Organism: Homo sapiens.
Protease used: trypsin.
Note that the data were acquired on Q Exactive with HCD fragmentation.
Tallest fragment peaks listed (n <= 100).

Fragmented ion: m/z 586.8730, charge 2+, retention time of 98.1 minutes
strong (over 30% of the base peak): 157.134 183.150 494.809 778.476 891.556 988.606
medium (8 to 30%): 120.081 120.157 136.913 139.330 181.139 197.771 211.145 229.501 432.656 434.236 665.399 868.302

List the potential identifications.
ALPILEELLR(+6) 0.99

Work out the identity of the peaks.
157.134 a2, 181.139 y1, 183.150 internal LP-CO, 211.145 internal LP, 494.809 y8 2+, 665.399 y5, 778.476 y6, 891.556 y7, 988.606 y8

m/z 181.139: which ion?
m/z 181.139 is due to y1, that is, the last residue (R), charge 1+.

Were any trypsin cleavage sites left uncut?
Missed sites: 0.

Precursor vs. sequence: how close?
Calculated m/z: 586.8709; error: +3.6 ppm.

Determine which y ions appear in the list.
y1, y5, y6, y7 and y8.